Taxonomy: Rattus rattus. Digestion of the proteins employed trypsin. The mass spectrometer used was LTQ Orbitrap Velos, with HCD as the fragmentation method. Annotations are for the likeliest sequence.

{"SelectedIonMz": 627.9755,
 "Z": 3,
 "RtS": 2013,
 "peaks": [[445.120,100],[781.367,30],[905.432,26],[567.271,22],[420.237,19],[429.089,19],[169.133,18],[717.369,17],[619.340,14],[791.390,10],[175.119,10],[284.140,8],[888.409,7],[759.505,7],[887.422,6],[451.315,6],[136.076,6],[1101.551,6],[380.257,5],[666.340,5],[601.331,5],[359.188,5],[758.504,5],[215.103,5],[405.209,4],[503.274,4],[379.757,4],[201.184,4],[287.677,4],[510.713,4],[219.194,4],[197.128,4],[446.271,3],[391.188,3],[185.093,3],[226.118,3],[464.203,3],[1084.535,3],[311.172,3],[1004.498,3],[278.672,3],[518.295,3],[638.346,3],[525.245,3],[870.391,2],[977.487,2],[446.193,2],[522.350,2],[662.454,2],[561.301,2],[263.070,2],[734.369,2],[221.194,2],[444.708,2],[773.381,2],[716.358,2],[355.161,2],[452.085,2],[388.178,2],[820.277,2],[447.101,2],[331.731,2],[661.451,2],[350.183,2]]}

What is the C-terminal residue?
R (arginine).

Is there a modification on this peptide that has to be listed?
Yes, it is modified: an iTRAQ 8-plex tag on the N-terminus and oxidation on M2.

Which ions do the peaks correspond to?
175.119 is y1+, 405.209 is y3+, 518.295 is y4+, 619.340 is y5+, 734.369 is y6+, 791.390 is y7+, 905.432 is y8+, 1004.498 is y9+, 1101.551 is y10+, 420.237 is b1+, 567.271 is b2+, 666.340 is b3+, 781.367 is b4+, 977.487 is b6+, 388.178 is y3-NH3+, 601.331 is y5-H2O+, 716.358 is y6-H2O+, 773.381 is y7-H2O+, 887.422 is y8-H2O+, 888.409 is y8-NH3+, 444.708 is y8-NH3++, 1084.535 is y10-NH3+, 503.274 is b2-CH4SO+, 717.369 is b4-CH4SO+, 638.346 is a3+, 169.133 is int(PV-CO), 197.128 is int(PV), 215.103 is int(VD), 311.172 is int(PVN)

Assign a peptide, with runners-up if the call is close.
(+304.21)-DM(+15.99)VDPVNGDTLTER, high

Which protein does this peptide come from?
Nitric oxide synthase-interacting protein (Nosip, A0A8I5ZL30, Rattus norvegicus), residues 285 to 298; it is shared, with other genes numbering 1.

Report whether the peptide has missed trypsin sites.
None were missed.

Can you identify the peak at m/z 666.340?
Identity of m/z 666.340: b3+ - the first 3 residues (DMV), charge 1+.